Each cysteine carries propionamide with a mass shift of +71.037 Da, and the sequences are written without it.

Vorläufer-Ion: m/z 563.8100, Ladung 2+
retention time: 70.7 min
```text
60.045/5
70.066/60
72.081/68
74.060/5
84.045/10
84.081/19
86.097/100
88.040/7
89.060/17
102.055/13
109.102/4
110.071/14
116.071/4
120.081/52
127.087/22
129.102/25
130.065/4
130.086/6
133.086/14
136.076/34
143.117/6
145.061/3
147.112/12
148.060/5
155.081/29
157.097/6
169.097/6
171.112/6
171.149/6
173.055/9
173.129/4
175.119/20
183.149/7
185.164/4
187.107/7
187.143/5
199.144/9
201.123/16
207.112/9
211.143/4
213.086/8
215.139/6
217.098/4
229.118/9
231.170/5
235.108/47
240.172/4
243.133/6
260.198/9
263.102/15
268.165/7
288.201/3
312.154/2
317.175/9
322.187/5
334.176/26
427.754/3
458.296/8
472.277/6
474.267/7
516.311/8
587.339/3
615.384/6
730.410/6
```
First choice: GPLEDVVIER (favoured, 65%)
Fragment annotation:
imm P: 70.066
imm V: 72.081
imm E-H2O: 84.045
imm L/I: 86.097
imm D: 88.040
imm E: 102.055
a2: 127.087
b2: 155.081
y1: 175.119
a3: 240.172
b3: 268.165
y4: 516.311
y5: 615.384
y6: 730.410

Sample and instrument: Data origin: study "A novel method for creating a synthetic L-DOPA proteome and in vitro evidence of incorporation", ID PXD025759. Organism: Homo sapiens. Experimental condition: strain: SH-SY5Y; material: cell lysate tryptic digest (pooled, untreated cells); treatment: tyrosinase conversion; dose: tyrosinase:peptide 1:1. The protease here was trypsin. MS instrument: Q Exactive.